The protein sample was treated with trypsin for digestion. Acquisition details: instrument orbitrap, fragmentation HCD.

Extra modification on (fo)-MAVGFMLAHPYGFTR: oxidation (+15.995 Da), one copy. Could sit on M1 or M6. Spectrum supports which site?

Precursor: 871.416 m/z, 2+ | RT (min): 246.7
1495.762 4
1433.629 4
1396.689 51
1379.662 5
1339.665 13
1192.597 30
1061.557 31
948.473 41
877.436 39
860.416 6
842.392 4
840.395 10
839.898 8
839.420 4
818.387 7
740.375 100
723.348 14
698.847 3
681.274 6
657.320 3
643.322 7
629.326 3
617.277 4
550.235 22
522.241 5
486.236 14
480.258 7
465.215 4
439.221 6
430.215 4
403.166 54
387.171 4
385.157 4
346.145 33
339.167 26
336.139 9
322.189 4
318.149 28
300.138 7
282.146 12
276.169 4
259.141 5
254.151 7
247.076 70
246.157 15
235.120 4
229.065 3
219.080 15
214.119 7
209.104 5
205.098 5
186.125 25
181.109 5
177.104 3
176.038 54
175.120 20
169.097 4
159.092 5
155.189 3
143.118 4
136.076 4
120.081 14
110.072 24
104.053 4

Fits M1, not M6: b(1)+ at 176.038, b(2)+ at 247.076 and b(4)+ at 403.166. The peptide is (fo)-M(ox)AVGFMLAHPYGFTR, with the modification on M1.

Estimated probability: 90%
Explained peaks:
104.053 → immonium M
110.072 → immonium H
120.081 → immonium F
136.076 → immonium Y
175.120 → y(1)+
176.038 → b(1)+
177.104 → GF-CO internal
181.109 → AH-CO internal
205.098 → GF internal
209.104 → AH internal
219.080 → a(2)+
229.065 → b(2)-H2O+
235.120 → HP internal
247.076 → b(2)+
259.141 → y(2)-NH3+
276.169 → y(2)+
282.146 → b(3)-CH4SO+
318.149 → a(3)+
322.189 → LAH internal
336.139 → GFM internal
339.167 → b(4)-CH4SO+
346.145 → b(3)+
385.157 → b(4)-H2O+
403.166 → b(4)+
430.215 → y(7)-H2O++
439.221 → y(7)++
465.215 → PYGF internal
480.258 → y(4)+
486.236 → b(5)-CH4SO+
522.241 → a(5)+
550.235 → b(5)+
617.277 → b(6)-CH4SO+
643.322 → y(5)+
681.274 → b(6)+
698.847 → y(12)++
723.348 → y(6)-NH3+
740.375 → y(6)+
839.420 → prec-CH4SO++
860.416 → y(7)-NH3+
877.436 → y(7)+
948.473 → y(8)+
1061.557 → y(9)+
1192.597 → y(10)+
1339.665 → y(11)+
1379.662 → y(12)-NH3+
1396.689 → y(12)+
1495.762 → y(13)+